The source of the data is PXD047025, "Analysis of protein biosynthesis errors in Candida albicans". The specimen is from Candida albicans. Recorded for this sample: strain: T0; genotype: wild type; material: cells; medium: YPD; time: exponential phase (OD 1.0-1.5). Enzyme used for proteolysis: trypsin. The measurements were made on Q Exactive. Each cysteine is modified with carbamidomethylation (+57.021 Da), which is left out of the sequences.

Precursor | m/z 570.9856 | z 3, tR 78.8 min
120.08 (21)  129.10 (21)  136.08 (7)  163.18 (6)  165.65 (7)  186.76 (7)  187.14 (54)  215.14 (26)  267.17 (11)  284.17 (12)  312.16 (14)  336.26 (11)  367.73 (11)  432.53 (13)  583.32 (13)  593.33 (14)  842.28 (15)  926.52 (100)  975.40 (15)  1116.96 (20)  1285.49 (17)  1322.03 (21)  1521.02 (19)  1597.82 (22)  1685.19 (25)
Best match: TLIDTLQPFVDALHK - 0.90
Mods: none; Elemental formula: C79H127N19O23; Calculated mass: 1709.9352 Da; Intensity explained: 49%; Protein: Dihydroxyacetone kinase (DAK2, A0A1D8PEI2); Protein positions: 520-534; Neutral mass: 1709.935 Da; Stretches of unproven order: T1-L2, I3-Q7, P8-V10, D11-L13, H14-K15
Identified fragments: Imm-F (120.08), y_1-H2O (129.10), a_2 (187.14), b_2 (215.14), y_2 (284.17), y_5 (583.32), y_8 (926.52)